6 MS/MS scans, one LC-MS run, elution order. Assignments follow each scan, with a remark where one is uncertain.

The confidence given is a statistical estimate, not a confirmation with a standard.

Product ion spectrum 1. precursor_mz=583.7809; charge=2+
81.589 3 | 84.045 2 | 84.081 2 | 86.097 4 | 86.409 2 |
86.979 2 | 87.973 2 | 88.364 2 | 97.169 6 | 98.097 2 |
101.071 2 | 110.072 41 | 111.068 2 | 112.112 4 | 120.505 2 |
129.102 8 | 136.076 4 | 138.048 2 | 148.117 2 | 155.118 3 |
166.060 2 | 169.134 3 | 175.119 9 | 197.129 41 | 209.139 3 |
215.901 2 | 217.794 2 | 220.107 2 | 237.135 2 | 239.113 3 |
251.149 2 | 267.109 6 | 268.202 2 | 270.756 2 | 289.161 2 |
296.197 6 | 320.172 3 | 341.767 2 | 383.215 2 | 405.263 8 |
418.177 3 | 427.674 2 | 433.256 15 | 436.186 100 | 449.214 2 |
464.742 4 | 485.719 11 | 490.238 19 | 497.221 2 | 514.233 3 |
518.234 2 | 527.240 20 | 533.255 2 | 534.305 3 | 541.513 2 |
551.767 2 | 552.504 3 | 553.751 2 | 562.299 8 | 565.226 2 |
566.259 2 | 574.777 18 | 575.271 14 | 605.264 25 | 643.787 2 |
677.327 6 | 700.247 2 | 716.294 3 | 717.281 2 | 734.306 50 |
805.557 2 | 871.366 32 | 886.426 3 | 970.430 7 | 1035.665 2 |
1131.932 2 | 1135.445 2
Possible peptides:
* [Delta:H(2)C(2)]-LGVHEDSNNR [80%]
* something else [20%]
Measured neutral mass: 1165.547 Da
Identified fragments: 84.05 (E-H2O immonium) | 86.10 (L/I immonium) | 110.07 (H immonium) | 112.11 (a_1+) | 169.13 (a_2+) | 175.12 (y_1+) | 197.13 (b_2+) | 209.14 (int VH-CO) | 237.14 (int VH) | 239.11 (int HE-CO) | 267.11 (int HE) | 268.20 (a_3+) | 289.16 (y_2+) | 296.20 (b_3+) | 405.26 (a_4+) | 427.67 (y_7-NH3++) | 433.26 (b_4+) | 436.19 (y_7++) | 485.72 (y_8++) | 490.24 (y_4+) | 514.23 (y_9++) | 534.31 (a_5+) | 562.30 (b_5+) | 574.78 (parent-H2O++) | 575.27 (parent-NH3++) | 605.26 (y_5+) | 677.33 (b_6+) | 716.29 (y_6-H2O+) | 717.28 (y_6-NH3+) | 734.31 (y_6+) | 871.37 (y_7+) | 970.43 (y_8+)

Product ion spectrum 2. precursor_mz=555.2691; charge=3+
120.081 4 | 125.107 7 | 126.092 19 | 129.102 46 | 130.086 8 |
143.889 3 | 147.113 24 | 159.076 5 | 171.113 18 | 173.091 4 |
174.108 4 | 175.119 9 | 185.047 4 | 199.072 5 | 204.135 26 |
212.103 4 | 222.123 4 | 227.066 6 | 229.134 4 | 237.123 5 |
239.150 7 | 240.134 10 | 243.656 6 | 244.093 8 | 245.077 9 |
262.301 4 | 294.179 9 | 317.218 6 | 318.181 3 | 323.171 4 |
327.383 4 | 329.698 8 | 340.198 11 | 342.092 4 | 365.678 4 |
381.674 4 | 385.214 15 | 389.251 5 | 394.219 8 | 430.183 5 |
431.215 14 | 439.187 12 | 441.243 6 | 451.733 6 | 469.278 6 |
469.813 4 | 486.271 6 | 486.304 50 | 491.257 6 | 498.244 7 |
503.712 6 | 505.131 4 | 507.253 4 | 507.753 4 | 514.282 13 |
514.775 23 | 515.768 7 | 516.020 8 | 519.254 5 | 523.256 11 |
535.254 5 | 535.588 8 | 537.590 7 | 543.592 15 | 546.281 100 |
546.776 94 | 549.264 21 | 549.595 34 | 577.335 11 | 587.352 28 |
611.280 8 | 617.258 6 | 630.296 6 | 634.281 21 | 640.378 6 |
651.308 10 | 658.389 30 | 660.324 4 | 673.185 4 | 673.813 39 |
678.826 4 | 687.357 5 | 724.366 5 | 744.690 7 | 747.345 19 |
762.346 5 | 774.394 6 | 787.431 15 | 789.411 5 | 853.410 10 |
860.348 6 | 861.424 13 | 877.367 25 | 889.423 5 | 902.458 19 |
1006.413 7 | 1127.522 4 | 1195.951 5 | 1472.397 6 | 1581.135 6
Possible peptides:
* [Acetyl]-KFSGGDQDEATPNKK [90%]
Formula: C70H110N20O27; Matched intensity: 50%; Protein: Nopp140, isoform E (Nopp140, M9PFZ1); Measured neutral mass: 1662.785 Da
Identified fragments: 120.08 (F immonium) | 129.10 (y_1-H2O+) | 130.09 (y_1-NH3+) | 147.11 (y_1+) | 171.11 (b_1+) | 173.09 (int AT) | 212.10 (int PN) | 227.07 (int DE-H2O) | 243.66 (y_4++) | 244.09 (int DQ) | 245.08 (int DE) | 294.18 (y_5++) | 318.18 (b_2+) | 329.70 (y_6++) | 340.20 (int PNK) | 381.67 (b_7++) | 385.21 (y_7-H2O++) | 389.25 (y_3+) | 394.22 (y_7++) | 430.18 (b_8-H2O++) | 439.19 (b_8++) | 441.24 (int TPNK) | 451.73 (y_8++) | 469.28 (y_4-NH3+) | 486.30 (y_4+) | 503.71 (b_9++) | 507.25 (y_9-NH3++) | 507.75 (y_9-NH3++ isotope) | 519.25 (b_5+) | 549.26 (parent-H2O+++) | 549.60 (parent-NH3+++) | 587.35 (y_5+) | 617.26 (b_6-NH3+) | 630.30 (y_12++) | 634.28 (b_6+) | 640.38 (y_6-H2O+) | 658.39 (y_6+) | 673.81 (y_13++) | 747.35 (y_14++) | 762.35 (b_7+) | 787.43 (y_7+) | 860.35 (b_8-NH3+) | 877.37 (b_8+) | 902.46 (y_8+) | 1006.41 (b_9+)

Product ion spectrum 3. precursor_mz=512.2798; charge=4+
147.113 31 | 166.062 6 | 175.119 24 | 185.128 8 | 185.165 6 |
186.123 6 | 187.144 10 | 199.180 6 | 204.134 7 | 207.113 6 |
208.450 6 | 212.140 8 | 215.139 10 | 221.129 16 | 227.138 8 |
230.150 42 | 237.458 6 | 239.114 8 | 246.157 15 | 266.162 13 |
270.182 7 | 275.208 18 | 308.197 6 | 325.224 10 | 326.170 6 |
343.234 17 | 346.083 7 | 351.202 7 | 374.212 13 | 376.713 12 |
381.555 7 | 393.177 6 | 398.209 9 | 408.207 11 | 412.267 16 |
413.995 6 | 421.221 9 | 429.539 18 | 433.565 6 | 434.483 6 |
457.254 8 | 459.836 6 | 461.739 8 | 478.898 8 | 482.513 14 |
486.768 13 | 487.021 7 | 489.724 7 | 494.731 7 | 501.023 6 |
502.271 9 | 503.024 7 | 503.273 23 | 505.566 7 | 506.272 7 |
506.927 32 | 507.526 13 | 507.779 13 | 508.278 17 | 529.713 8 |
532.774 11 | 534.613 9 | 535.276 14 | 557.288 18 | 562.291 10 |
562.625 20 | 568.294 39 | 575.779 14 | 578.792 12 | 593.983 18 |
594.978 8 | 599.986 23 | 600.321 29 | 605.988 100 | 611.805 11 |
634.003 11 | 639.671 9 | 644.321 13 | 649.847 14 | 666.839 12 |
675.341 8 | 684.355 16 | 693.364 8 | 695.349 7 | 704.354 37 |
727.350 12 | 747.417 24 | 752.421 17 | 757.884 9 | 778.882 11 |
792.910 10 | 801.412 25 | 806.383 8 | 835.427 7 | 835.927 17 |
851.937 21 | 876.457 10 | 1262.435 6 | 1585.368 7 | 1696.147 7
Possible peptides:
* TKLTFRPHSTESFTHKK selected as M+1 [99%]
Formula: C92H145N27O26; Matched intensity: 37%; Protein: Another transcription unit protein (Atu, Q94546); Measured neutral mass: 2045.090 Da (M+1 peak)
Identified fragments: 147.11 (y_1+) | 212.14 (b_2-H2O+) | 230.15 (b_2+) | 275.21 (y_2+) | 325.22 (b_3-H2O+) | 343.23 (b_3+) | 374.21 (y_6++) | 412.27 (y_3+) | 433.57 (b_11+++) | 486.77 (y_16++++) | 487.02 (y_16++++ isotope) | 507.53 (parent-H2O++++) | 507.78 (parent-H2O++++ isotope) | 532.77 (y_9++) | 534.61 (y_13+++) | 568.29 (y_14+++) | 605.99 (y_15+++) | 649.85 (b_11++) | 684.36 (b_12-H2O++) | 693.36 (b_12++) | 747.42 (y_6+) | 757.88 (b_13-H2O++) | 801.41 (y_13++) | 851.94 (y_14++) | 876.46 (y_7+)

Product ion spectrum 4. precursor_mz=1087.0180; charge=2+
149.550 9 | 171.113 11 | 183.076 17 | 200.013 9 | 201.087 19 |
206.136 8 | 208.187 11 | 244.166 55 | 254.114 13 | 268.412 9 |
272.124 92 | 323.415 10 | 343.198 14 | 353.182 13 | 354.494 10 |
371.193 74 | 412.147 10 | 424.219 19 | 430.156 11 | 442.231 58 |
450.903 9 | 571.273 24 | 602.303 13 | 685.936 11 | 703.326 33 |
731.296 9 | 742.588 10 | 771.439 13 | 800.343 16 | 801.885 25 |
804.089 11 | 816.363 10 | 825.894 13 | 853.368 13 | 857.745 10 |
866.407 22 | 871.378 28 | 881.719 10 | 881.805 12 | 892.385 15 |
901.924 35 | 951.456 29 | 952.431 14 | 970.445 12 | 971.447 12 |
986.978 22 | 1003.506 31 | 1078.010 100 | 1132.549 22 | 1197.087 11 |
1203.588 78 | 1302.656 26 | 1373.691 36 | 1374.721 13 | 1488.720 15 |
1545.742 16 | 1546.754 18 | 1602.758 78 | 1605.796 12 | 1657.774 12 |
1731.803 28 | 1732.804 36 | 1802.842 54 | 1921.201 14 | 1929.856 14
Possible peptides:
* [Acetyl]-SAAVAEGGDAVAETAKGEEGSPK [75%]
* something else [25%]
Measured neutral mass: 2172.021 Da
Identified fragments: 171.11 (int AV) | 183.08 (b_2-H2O+) | 201.09 (b_2+) | 244.17 (y_2+) | 254.11 (b_3-H2O+) | 272.12 (b_3+) | 343.20 (a_4+) | 353.18 (b_4-H2O+) | 371.19 (b_4+) | 424.22 (b_5-H2O+) | 442.23 (b_5+) | 571.27 (b_6+) | 703.33 (y_7+) | 800.34 (b_9+) | 801.89 (y_17++) | 853.37 (b_10-H2O+) | 866.41 (y_18++) | 871.38 (b_10+) | 901.92 (y_19++) | 951.46 (y_20++) | 952.43 (b_11-H2O+) | 970.45 (b_11+) | 971.45 (b_11+ isotope) | 986.98 (y_21++) | 1003.51 (y_10+) | 1078.01 (parent-H2O++) | 1132.55 (y_11+) | 1203.59 (y_12+) | 1302.66 (y_13+) | 1373.69 (y_14+) | 1488.72 (y_15+) | 1545.74 (y_16+) | 1546.75 (y_16+ isotope) | 1602.76 (y_17+) | 1731.80 (y_18+) | 1732.80 (y_18+ isotope) | 1802.84 (y_19+) | 1929.86 (b_21+)

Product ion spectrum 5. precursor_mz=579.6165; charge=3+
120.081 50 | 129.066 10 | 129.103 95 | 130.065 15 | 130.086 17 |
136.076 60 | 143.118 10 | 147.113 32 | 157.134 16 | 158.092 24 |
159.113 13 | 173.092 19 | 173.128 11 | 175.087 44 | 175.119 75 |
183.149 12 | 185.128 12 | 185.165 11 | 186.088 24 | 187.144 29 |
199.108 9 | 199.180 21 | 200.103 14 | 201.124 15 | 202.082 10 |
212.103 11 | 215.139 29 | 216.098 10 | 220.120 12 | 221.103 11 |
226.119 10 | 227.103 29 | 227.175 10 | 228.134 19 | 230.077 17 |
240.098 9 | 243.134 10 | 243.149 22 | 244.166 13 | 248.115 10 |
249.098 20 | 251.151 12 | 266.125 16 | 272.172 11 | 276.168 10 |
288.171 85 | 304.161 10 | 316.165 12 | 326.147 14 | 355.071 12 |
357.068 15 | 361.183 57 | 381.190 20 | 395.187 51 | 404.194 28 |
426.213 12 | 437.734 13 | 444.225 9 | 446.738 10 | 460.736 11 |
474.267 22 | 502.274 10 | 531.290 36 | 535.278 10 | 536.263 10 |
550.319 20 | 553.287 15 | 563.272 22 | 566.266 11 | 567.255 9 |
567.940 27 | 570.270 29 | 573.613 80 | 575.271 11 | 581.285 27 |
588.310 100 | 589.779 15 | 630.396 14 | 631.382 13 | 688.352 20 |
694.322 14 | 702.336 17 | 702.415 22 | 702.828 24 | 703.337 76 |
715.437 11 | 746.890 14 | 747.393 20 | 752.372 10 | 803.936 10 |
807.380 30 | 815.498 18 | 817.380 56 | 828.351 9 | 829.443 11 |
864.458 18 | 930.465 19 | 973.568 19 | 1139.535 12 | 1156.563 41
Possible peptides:
* W[Oxidation]LQHPEINDGGLGER [75%]
* something else [25%]
Measured neutral mass: 1735.828 Da
Identified fragments: 158.09 (y_1-NH3+) | 175.09 (a_1+) | 175.12 (y_1+) | 199.11 (int PE-CO) | 202.08 (int ND-CO) | 215.14 (int EI-CO) | 227.10 (int PE) | 228.13 (int IN) | 230.08 (int ND) | 243.13 (int EI) | 266.13 (int QH) | 288.17 (a_2+) | 304.16 (y_2+) | 316.17 (b_2+) | 361.18 (y_3+) | 395.19 (b_6-H2O++) | 404.19 (b_6++) | 426.21 (b_3-H2O+) | 444.23 (b_3+) | 460.74 (b_7++) | 474.27 (y_4+) | 531.29 (y_5+) | 553.29 (a_4+) | 563.27 (b_4-H2O+) | 566.27 (b_9-H2O++) | 570.27 (y_11-NH3++) | 573.61 (parent-H2O+++) | 575.27 (b_9++) | 581.29 (b_4+) | 588.31 (y_6+) | 702.34 (y_13-H2O++) | 702.83 (y_13-NH3++) | 703.34 (y_7+) | 807.38 (b_6+) | 817.38 (y_8+) | 930.47 (y_9+) | 1139.54 (y_11-NH3+) | 1156.56 (y_11+)

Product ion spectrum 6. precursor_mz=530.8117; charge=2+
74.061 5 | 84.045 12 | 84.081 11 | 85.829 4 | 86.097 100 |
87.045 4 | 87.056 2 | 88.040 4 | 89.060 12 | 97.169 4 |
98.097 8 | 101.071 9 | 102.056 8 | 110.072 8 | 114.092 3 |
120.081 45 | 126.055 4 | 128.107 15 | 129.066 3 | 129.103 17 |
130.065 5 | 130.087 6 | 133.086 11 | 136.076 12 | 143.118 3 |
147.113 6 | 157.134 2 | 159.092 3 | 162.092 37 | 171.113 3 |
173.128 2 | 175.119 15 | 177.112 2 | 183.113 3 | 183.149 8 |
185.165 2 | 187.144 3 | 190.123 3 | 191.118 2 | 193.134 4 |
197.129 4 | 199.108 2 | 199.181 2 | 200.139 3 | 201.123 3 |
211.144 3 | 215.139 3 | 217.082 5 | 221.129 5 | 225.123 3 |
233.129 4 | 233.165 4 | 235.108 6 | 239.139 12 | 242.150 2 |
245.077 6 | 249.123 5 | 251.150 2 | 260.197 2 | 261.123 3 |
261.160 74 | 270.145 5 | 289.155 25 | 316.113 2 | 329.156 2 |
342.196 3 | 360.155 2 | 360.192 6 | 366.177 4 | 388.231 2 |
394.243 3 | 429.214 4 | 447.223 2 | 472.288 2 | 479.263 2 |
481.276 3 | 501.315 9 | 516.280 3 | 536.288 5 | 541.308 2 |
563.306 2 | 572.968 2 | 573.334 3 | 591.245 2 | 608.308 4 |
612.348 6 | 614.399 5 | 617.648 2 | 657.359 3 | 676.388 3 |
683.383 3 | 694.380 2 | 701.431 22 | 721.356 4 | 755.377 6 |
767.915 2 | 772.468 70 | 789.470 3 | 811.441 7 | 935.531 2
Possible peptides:
* [Delta:H(2)C(2)]-VYASILNVR [85%]
* something else [15%]
Matched intensity: 46%; Measured neutral mass: 1059.609 Da
Identified fragments: 86.10 (L/I immonium) | 87.06 (N immonium) | 98.10 (a_1+) | 136.08 (Y immonium) | 173.13 (int SI-CO) | 175.12 (y_1+) | 183.11 (int SI-H2O) | 201.12 (int SI) | 235.11 (int YA) | 261.16 (a_2+) | 289.16 (b_2+) | 360.19 (b_3+) | 388.23 (y_3+) | 429.21 (b_4-H2O+) | 447.22 (b_4+) | 501.32 (y_4+) | 614.40 (y_5+) | 701.43 (y_6+) | 772.47 (y_7+) | 935.53 (y_8+)

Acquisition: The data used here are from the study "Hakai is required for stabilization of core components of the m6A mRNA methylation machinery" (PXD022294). Sample: Drosophila melanogaster. Experimental condition: strain: S2R+; material: cells; genotype: control knockdown (lacZ dsRNA). The peptides result from digestion with trypsin. These are HCD spectra acquired on Q Exactive Plus.